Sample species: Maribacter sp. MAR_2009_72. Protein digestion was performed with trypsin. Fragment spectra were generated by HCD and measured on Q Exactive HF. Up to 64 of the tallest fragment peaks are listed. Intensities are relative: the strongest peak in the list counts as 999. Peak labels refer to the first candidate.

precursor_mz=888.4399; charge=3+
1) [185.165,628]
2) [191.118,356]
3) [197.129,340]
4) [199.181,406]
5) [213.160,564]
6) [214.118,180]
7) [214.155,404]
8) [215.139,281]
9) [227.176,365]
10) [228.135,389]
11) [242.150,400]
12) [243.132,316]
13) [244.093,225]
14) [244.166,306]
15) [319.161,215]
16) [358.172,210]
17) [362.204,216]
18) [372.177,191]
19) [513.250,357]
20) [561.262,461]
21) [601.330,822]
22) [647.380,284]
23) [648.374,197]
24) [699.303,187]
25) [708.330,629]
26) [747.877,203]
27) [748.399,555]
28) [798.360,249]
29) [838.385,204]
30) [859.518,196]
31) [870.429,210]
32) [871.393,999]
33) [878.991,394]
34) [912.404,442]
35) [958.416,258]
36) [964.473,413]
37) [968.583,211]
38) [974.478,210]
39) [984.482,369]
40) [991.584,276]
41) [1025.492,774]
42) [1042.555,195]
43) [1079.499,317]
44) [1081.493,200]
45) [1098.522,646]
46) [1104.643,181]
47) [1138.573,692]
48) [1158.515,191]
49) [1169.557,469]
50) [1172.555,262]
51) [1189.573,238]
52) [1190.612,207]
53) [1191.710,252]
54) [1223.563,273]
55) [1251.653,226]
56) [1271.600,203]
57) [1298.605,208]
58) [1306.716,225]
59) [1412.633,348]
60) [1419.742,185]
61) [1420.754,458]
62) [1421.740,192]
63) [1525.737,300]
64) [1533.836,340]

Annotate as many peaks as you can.
319.161: y3, 561.262: y5, 708.330: y6, 871.393: y7, 984.482: y8, 1098.522: y9, 1169.557: y10, 1298.605: y11, 1412.633: y12, 1525.737: y13, 358.172: b3, 699.303: b6, 798.360: b7, 912.404: b8, 1025.492: b9, 513.250: b9²⁺, 1138.573: b10, 1251.653: b11, 747.877: b13²⁺, 1081.493: y9-NH3

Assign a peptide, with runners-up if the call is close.
KNDPEDVNLILNEANLYFNQGDK
Confidence: 99%
Also possible: none found

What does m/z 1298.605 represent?
m/z 1298.605 is y11: the last 11 residues (EANLYFNQGDK), charge 1+.

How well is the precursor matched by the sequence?
The m/z calculates to 888.4364, so the error is +3.9 ppm.

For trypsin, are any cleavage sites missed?
It contains 1, located after K1.

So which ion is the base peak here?
m/z 871.393 is y7: the last 7 residues (YFNQGDK), charge 1+.